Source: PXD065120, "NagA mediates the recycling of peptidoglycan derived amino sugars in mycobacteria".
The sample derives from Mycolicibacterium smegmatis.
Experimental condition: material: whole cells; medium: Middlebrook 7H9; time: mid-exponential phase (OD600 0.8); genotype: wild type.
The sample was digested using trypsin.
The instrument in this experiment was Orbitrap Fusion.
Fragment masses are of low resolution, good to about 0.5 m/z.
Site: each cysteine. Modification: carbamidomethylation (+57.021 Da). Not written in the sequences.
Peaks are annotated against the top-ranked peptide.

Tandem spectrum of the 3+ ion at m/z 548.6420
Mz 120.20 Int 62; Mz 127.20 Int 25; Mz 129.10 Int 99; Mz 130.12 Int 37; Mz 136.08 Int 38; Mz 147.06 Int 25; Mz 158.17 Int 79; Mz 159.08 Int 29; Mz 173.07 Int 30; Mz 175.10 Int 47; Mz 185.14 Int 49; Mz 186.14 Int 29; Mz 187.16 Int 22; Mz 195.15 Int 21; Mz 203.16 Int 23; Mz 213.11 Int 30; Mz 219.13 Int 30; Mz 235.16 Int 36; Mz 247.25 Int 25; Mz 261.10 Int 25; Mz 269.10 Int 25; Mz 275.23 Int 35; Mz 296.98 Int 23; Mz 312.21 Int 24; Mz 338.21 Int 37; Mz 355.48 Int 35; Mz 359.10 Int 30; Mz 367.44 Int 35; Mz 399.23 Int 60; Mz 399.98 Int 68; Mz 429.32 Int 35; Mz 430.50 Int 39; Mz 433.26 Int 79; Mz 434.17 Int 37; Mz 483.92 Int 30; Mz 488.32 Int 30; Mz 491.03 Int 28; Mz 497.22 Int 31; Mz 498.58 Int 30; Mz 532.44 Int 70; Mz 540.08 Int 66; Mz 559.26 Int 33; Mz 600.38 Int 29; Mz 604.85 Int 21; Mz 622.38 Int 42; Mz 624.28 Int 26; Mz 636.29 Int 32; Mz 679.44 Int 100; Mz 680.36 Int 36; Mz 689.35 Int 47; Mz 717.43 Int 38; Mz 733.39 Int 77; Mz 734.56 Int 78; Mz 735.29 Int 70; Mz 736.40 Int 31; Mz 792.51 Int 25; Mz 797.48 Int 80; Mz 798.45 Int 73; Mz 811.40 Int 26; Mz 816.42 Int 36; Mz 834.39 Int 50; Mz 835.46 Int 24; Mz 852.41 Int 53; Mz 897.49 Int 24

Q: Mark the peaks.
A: 147.06 -> y1 | 275.23 -> y2 | 433.26 -> y4 | 532.44 -> y5 | 679.44 -> y6 | 792.51 -> y7 | 497.22 -> y9++ | 622.38 -> y12++ | 852.41 -> b9 | 129.10 -> y1-H2O | 312.21 -> b3-H2O | 203.16 -> a2 | 624.28 -> a7 | 120.20 -> imm. F | 680.36 -> y6 13C

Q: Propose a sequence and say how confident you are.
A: ETVAHGGTVLFVGTKK (99%)

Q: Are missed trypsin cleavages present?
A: n = 1; after K15.